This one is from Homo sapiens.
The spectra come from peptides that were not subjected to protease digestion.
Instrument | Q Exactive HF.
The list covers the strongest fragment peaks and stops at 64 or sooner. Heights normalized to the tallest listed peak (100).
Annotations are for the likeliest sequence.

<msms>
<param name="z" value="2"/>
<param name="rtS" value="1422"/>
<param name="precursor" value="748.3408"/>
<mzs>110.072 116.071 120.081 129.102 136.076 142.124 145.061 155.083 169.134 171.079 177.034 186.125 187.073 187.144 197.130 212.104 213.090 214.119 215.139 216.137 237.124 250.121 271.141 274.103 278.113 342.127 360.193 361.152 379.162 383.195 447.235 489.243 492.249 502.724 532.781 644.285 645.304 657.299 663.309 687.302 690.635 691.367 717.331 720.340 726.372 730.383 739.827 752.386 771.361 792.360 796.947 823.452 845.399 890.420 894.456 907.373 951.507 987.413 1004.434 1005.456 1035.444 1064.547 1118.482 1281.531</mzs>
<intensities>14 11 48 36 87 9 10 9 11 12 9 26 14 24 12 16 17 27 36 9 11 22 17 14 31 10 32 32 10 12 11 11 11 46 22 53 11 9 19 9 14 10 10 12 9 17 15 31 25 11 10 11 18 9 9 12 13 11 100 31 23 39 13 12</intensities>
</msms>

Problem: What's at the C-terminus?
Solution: Methionine (M)

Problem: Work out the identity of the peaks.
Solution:
136.076: Y immonium
187.144: a(2)
197.130: b(2)-18
215.139: b(2)
342.127: internal PDE
360.193: b(3)-18
361.152: y(3)
379.162: internal TYN
489.243: y(4)
492.249: b(4)
502.724: y(9)(2+)
644.285: internal PDESSK
645.304: y(6)-18
663.309: y(6)
687.302: b(6)-17
739.827: precursor-17(2+)
792.360: y(7)
907.373: y(8)
987.413: y(9)-17
1004.434: y(9)
1118.482: y(10)
1281.531: y(11)

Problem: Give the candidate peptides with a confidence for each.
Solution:
* LTYNPDESSKPNM	99%

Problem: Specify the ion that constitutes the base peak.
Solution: What appears at m/z 1004.434 is y(9), namely the last 9 residues (PDESSKPNM), charge 1+.